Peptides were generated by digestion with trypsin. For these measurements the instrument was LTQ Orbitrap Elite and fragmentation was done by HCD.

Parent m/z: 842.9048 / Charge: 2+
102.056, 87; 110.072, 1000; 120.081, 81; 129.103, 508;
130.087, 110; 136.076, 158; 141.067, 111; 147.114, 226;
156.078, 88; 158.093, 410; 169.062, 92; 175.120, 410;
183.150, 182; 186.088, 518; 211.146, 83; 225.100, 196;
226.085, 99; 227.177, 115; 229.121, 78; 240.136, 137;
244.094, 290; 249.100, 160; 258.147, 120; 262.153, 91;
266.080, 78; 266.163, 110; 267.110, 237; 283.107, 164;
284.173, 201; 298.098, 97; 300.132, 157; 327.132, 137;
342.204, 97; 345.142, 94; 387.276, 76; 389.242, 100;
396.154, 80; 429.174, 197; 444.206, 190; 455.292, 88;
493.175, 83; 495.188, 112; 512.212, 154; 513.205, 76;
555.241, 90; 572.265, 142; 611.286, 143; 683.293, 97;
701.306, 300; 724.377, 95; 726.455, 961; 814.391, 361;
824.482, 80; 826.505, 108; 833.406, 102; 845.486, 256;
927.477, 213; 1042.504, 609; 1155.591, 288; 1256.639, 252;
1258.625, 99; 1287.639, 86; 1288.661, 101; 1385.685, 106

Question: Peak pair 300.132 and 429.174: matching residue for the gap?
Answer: The gap is 129.042, which matches glutamate (E), residue mass 129.043.

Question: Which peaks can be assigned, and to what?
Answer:
147.114: y1 +K
284.173: y2 +H
444.206: y3 +C(+57.02)
572.265: y4 +Q
701.306: y5 +E
814.391: y6 +I
927.477: y7 +I
1042.504: y8 +D
1155.591: y9 +I
1256.639: y10 +T
1385.685: y11 +E
186.088: b2 +NA
300.132: b3 +N
429.174: b4 +E
129.103: y1-H2O
130.087: y1-NH3
266.163: y2-H2O
555.241: y4-NH3
683.293: y5-H2O
169.062: b2-NH3
283.107: b3-NH3
512.212: b5-H2O
158.093: a2
226.085: internal NE-H2O
227.177: internal II
229.121: internal ID
244.094: internal NE
298.098: internal C(+57.02)H
327.132: internal NET-H2O
342.204: internal IDI
345.142: internal NET
455.292: internal IDII
102.056: imm(E)
110.072: imm(H)

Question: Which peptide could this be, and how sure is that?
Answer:
  NANETIDIIEQC(+57.02)HK 99%

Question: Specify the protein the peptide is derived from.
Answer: inorganic diphosphatase (CAALFM_C109440WA, Q5APF8), residues 251 to 264.

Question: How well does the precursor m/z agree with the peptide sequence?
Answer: The mass error is +3.8 ppm, as the calculated m/z is 842.9016.

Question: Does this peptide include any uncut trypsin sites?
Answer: There are none.

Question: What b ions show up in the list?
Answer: b2, b3 and b4.